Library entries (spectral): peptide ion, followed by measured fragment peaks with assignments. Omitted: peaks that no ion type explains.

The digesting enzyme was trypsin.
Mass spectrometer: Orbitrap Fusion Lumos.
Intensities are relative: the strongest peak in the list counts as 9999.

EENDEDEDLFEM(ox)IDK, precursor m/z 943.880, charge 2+
129.103; 1272 y1-18
130.087; 896 y1-17
147.113; 2289 y1
202.083; 677 internal-ND-28
217.083; 807 internal-DE-28
230.078; 4079 internal-ND
231.098; 5947 a2
241.083; 5820 b2-18
245.078; 3440 internal-DE
259.094; 4030 b2
262.141; 7265 y2
277.087; 754 internal-EM(ox)
277.120; 939 internal-FE
341.111; 1272 internal-END-18
342.095; 2425 internal-DED-18
355.126; 6850 b3-18
359.121; 2507 internal-END
360.106; 2690 internal-DED
373.138; 911 b3
374.121; 679 internal-EDE
375.226; 4489 y3
376.155; 743 internal-M(ox)ID
406.141; 1144 internal-FEM(ox)-18
424.153; 3581 internal-FEM(ox)
458.264; 3911 y4-64
470.154; 7221 b4-18
471.143; 3833 b4-17
474.148; 923 internal-NDED
488.164; 1203 b4
489.151; 1039 internal-DEDE
522.262; 6977 y4
537.242; 1061 internal-LFEM(ox)
587.307; 3252 y5-64
599.197; 1877 b5-18
600.187; 1186 b5-17
633.291; 1496 y5-18
651.304; 7768 y5
714.225; 1077 b6-18
715.214; 809 b6-17
734.374; 4826 y6-64
749.296; 759 y12-17^2
798.373; 9999 y6
847.458; 2798 y7-64
911.455; 4970 y7
962.486; 3833 y8-64
976.308; 714 b8
1026.480; 5859 y8
1091.524; 2988 y9-64
1137.509; 1805 y9-18
1155.525; 4265 y9
1206.554; 6474 y10-64
1252.547; 1025 y10-18
1270.553; 7524 y10
1335.595; 2254 y11-64
1381.574; 743 y11-18
1382.585; 828 y11-17
1399.595; 2754 y11
1450.626; 2123 y12-64
1514.613; 1822 y12
1564.665; 1567 y13-64
1628.666; 1011 y13
1629.656; 1559 y13 M+1
Confidence: 99%

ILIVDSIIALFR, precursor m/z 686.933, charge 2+
175.119; 837 y1
185.165; 1532 internal-IV-28
199.181; 7084 a2
213.160; 754 internal-IV
227.176; 9999 b2
298.141; 241 internal-DSI-18
298.214; 157 internal-IIA
302.136; 206 internal-VDS
305.162; 344 y2-17
316.152; 180 internal-DSI
322.188; 586 y2
326.246; 219 internal-LIV
328.188; 568 internal-IVD
340.261; 1892 b3
385.248; 133 internal-SIIA
411.332; 121 a4
415.220; 415 internal-IVDS
418.247; 232 y3-17
429.237; 373 internal-DSII
435.273; 590 y3
439.329; 156 b4
441.272; 195 internal-LIVD
489.285; 144 y4-17
506.310; 1404 y4
602.367; 161 y5-17
619.395; 2676 y5
623.379; 248 b6-18
641.390; 182 b6
732.480; 1241 y6
819.512; 4179 y7
916.531; 267 y8-18
934.538; 8944 y8
1015.595; 288 y9-18
1033.605; 9740 y9
1128.673; 183 y10-18
1146.689; 7099 y10
1259.773; 910 y11
Confidence: 99%